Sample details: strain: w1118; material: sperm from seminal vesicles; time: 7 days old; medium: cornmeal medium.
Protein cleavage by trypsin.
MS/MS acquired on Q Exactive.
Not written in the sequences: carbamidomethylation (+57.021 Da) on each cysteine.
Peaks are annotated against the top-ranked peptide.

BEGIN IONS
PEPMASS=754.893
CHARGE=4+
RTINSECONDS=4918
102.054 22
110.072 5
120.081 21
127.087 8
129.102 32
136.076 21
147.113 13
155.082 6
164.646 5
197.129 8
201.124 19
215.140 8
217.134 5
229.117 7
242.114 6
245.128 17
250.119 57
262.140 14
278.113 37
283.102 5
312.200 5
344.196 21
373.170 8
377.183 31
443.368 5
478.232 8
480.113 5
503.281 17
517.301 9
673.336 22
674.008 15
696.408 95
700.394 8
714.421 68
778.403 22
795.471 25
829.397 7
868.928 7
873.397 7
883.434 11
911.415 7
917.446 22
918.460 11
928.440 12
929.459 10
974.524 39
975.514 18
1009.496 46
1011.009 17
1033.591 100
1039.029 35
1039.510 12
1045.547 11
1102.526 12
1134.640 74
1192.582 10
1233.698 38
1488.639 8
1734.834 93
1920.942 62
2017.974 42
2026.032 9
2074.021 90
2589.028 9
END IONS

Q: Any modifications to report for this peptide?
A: Yes. Modification(s): oxidation on M17.

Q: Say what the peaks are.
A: 147.113 y1, 262.140 y2, 503.281 y4, 778.403 y6, 974.524 y8, 1045.547 y9, 1192.582 y10, 1734.834 y14, 917.446 y15(2+), 1920.942 y16, 2017.974 y17, 1009.496 y17(2+), 673.336 y17(3+), 1102.526 y19(2+), 714.421 b6, 129.102 y1-H2O, 373.170 y3-NH3, 696.408 b6-H2O, 795.471 b7-H2O, 2026.032 b18-NH3, 102.054 a1, 215.140 a2, 127.087 internal GP-CO, 155.082 internal GP, 197.129 internal PV, 201.124 internal VE-CO, 229.117 internal VE, 245.128 internal PF, 344.196 internal PFV, 110.072 imm H, 120.081 imm F, 136.076 imm Y

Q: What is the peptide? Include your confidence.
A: ELKPFVVEGPSVYEHIM(+15.99)APVFQLQDK - confident

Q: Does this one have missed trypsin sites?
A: There are none.

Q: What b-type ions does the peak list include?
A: b6.

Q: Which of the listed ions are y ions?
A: y1, y2, y4, y6, y8, y9, y10, y14, y15, y16, y17 and y19.